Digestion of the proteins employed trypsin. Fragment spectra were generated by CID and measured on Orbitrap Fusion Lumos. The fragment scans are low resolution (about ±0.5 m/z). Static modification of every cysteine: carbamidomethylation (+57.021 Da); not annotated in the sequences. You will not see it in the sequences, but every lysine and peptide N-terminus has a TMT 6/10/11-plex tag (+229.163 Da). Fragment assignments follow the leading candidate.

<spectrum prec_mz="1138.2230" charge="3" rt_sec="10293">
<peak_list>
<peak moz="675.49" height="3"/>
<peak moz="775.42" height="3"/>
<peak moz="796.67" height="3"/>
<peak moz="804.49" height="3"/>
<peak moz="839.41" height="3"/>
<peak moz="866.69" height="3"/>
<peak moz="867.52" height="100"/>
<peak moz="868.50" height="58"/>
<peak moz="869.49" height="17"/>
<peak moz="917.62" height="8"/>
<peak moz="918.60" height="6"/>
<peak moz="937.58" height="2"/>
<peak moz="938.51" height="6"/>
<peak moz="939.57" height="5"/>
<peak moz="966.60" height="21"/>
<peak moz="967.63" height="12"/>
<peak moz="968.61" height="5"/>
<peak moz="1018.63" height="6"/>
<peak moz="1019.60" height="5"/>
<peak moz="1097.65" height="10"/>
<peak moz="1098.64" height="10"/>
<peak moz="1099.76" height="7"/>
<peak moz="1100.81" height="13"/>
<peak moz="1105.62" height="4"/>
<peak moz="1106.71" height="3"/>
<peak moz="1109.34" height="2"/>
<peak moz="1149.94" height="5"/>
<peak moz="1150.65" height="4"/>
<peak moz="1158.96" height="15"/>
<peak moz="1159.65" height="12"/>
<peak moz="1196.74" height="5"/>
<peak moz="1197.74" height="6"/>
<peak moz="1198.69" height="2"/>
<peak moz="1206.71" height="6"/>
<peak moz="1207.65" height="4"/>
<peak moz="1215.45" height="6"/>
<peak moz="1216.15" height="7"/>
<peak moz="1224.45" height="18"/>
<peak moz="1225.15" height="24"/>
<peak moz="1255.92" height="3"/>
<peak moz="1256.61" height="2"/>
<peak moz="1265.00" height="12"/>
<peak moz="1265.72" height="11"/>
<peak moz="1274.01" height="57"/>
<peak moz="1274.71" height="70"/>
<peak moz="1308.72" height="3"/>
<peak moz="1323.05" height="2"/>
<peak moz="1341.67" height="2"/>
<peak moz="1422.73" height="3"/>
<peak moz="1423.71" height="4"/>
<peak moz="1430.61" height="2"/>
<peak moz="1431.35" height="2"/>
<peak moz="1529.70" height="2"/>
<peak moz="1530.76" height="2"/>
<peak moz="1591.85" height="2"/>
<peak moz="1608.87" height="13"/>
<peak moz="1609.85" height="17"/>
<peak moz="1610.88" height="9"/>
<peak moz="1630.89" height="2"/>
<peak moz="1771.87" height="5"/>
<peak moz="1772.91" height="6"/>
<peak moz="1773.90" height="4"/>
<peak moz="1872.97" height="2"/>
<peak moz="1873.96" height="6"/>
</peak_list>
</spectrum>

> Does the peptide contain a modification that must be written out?
No.

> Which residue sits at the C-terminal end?
Lysine, written K.

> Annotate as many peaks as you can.
867.52 [y5] | 966.60 [y6] | 1097.65 [y7] | 1196.74 [y8] | 675.49 [b4] | 804.49 [b5] | 917.62 [b6] | 1018.63 [b7] | 1105.62 [b8] | 1206.71 [b9] | 1422.73 [b11] | 1608.87 [b13] | 1771.87 [b14] | 1872.97 [b15] | 1158.96 [b20++] | 1224.45 [b21++] | 1274.01 [b22++] | 1308.72 [y9-NH3] | 1591.85 [b13-NH3] | 1265.00 [b22-H2O++] | 868.50 [y5 13C] | 967.63 [y6 13C] | 1106.71 [b8 13C] | 1207.65 [b9 13C] | 1772.91 [b14 13C]

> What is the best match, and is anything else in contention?
1) SQTEEITSTTDSVYTGGTEVMVPSFCK - 99%

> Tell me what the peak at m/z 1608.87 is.
Ion: b13. m/z: 1608.87. Corresponds to the first 13 residues (SQTEEITSTTDSV), charge 1+.